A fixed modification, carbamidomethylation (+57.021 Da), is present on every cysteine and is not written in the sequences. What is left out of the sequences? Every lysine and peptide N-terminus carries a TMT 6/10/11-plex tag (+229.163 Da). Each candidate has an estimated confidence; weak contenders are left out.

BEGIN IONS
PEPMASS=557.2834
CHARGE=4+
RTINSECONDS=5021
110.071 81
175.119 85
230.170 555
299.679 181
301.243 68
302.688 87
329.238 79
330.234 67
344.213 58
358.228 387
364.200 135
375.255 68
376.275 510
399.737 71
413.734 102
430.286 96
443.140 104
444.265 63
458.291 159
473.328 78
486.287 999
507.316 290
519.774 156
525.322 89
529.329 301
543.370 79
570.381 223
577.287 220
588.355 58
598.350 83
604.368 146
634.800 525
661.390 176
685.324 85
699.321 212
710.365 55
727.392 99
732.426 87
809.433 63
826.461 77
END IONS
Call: RPDEVPDDDEPAGPMK [0.99]
Mods: only the fixed ones; Molecular formula: C89[13C]8H154N22[15N]2O33S; Calculated monoisotopic mass: 2225.1040 Da; Precursor mass error: +0.2 ppm; Matched intensity: 55%; Bond coverage: 12 of 15; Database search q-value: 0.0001; Source protein: Neuroplastin (NPTN, A0A0B8RZB8); Location: 249-264; Precursor neutral mass: 2225.104 Da; Residues whose order the peaks leave open: R1-D3, P6-D7
Peak assignments:
230.170,tag ion
299.679,b3²⁺
302.688,y3²⁺
364.200,b4²⁺
376.275,y1
413.734,b5²⁺
443.140,int PDDD
507.316,y2
519.774,b7²⁺
577.287,b8²⁺
598.350,b3
604.368,y3
634.800,b9²⁺
661.390,y4
699.321,b10²⁺
710.365,b4-NH3
727.392,b4
732.426,y5
809.433,b5-NH3
826.461,b5

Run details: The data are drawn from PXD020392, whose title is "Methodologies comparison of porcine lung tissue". This one is from Sus scrofa domesticus. Recorded for this sample: material: lung tissue; tmt mix: control and hydrogen sulfide inhalation lung samples; fraction: fraction 4. Cleaved with trypsin. Acquisition: HCD on Orbitrap Fusion Lumos.